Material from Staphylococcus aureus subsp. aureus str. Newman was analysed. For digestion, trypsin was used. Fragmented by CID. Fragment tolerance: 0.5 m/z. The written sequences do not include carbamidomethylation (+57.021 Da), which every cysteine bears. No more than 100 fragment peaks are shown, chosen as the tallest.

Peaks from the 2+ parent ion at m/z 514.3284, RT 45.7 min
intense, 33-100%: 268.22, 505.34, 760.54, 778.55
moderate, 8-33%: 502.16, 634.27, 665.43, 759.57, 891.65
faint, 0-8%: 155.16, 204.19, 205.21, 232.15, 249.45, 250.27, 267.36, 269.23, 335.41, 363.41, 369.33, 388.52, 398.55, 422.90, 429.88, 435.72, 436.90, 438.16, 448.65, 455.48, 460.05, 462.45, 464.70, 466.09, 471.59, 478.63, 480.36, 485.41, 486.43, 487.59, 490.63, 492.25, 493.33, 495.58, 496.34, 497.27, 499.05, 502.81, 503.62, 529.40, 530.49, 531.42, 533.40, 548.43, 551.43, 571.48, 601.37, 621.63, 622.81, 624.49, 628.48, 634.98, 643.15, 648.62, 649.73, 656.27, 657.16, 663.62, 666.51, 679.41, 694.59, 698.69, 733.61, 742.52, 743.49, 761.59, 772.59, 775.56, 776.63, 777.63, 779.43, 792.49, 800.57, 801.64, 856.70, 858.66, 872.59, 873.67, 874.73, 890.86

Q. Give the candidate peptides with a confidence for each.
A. K(+8.01)ILNAPDLK(+8.01) (confidence 99%)

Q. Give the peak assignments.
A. 155.16 y1 +K(+8.01) | 268.22 y2 +L | 480.36 y4 +PD | 551.43 y5 +A | 665.43 y6 +N | 778.55 y7 +L | 891.65 y8 +I | 548.43 b5 | 760.54 b7 +PD | 531.42 b5-NH3 | 742.52 b7-H2O | 505.34 p-H2O^2 | 666.51 y6 13C | 779.43 y7 13C

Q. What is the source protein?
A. Aspartate-semialdehyde dehydrogenase (asd, A0A0H3KGC8), residues 211 to 219.

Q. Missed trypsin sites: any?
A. No site was missed.